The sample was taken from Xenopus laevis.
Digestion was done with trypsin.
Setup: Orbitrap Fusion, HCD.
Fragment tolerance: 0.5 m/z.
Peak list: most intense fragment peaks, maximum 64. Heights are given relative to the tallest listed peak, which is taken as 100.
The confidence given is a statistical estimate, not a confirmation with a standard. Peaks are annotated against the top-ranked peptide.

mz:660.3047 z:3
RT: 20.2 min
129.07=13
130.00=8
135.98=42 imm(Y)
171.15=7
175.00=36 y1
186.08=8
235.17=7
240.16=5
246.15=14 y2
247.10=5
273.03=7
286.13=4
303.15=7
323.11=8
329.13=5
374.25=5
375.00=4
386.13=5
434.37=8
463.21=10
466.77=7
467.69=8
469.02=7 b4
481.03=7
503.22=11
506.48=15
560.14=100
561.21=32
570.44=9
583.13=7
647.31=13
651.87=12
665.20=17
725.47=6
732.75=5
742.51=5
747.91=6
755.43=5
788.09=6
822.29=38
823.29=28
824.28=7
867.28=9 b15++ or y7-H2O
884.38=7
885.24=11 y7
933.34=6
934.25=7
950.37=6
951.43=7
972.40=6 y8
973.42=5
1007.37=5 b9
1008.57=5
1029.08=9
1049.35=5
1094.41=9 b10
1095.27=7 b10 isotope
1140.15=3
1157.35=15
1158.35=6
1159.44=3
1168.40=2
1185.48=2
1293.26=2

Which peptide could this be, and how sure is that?
M[Oxidation]SPHKPITVSDYEECAR (prob. 0.95)

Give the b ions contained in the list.
b4, b9 and b10.

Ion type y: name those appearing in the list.
y1, y2, y7 and y8.

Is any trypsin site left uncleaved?
No site was missed.

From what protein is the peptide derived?
(S)-2-hydroxy-acid oxidase (hao1.L, A0A8J0V981), residues 28 to 44 (other genes whose proteins hold it: 2).